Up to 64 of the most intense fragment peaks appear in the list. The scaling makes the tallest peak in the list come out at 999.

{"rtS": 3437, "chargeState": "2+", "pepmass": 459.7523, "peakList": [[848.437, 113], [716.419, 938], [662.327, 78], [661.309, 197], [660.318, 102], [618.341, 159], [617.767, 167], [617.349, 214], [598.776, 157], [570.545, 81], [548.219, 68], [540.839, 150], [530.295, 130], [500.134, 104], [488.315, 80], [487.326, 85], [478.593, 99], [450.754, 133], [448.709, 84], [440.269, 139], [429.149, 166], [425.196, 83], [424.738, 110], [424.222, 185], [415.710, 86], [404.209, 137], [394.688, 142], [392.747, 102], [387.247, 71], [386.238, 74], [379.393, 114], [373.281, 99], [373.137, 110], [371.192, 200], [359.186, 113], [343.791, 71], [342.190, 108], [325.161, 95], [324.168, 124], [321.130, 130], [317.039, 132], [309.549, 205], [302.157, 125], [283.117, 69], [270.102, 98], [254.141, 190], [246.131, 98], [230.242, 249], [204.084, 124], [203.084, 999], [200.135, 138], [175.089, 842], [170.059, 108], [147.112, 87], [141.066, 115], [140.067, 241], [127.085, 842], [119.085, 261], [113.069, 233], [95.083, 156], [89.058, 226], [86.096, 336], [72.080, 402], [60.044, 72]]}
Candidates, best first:
#1 AMVEN(deam)LLK: 0.90
Calculated monoisotopic mass: 917.4892 Da | Cleavages seen: 5 of 7 | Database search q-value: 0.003 | From protein: Putative rhamnose biosynthetic enzyme 1 (L484_023138, W9S961) | Position in protein: 149-156 | Precursor neutral mass: 917.490 Da | Stretches of unproven order: A1-M2
Peak identities:
147.112 y1
373.281 y3
488.315 y4
617.349 y5
716.419 y6
203.084 b2
302.157 b3
175.089 a2
450.754 precursor-H2O(2+)
72.080 imm. V
86.096 imm. L/I

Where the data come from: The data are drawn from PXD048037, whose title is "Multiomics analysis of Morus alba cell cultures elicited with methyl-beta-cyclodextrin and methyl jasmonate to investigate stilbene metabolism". The sample analysed here came from Morus alba. Sample details: material: suspension culture cells; extract: total protein, phenol extraction, tryptic digest. The digesting enzyme was trypsin. Run on 6550 iFunnel Q-TOF LC/MS, fragmented with CID.